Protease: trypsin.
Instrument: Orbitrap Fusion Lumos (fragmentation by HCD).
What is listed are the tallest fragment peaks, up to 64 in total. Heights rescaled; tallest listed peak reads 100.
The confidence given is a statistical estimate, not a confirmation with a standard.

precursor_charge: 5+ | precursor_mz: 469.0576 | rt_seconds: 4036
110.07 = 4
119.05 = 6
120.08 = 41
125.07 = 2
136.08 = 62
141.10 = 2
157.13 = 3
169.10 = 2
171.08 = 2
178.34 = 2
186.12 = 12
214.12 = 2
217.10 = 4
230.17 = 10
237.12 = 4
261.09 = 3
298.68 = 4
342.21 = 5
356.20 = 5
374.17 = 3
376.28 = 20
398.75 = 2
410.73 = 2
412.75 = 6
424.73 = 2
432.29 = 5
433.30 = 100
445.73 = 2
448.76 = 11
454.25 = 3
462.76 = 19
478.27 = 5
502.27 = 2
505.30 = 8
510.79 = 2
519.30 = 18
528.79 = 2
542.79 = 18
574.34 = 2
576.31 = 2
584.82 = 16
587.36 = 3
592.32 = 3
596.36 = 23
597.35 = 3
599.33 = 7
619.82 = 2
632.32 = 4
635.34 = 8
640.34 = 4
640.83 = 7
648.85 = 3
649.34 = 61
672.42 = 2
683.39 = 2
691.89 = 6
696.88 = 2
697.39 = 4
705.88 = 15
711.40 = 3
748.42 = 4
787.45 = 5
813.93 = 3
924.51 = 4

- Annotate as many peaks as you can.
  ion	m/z
y1 +K(tmt)	376.28
y2 +G	433.30
y3 +Y	596.36
y3²⁺	298.68
b2 +NV	214.12
b4 +TK(tmt)	672.42
b5 +D	787.45
b6 +H	924.51
b6²⁺	462.76
b7²⁺ +I	519.30
b8²⁺ +M	584.82
b9²⁺ +E	649.34
b10²⁺ +I	705.88
b6-NH3²⁺	454.25
b7-NH3²⁺	510.79
b9-H2O²⁺	640.34
b9-NH3²⁺	640.83
b10-H2O²⁺	696.88
b12-H2O²⁺	813.93
a2	186.12
ME internal	261.09
IME internal	374.17
TK(tmt)D internal	574.34
TK(tmt)DH internal	711.40
immonium H	110.07
immonium F	120.08
immonium Y	136.08
tag ion	230.17

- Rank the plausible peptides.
  NVTK(tmt)DHIMEIFSTYGK(tmt)
Estimated confidence: near certain, 99%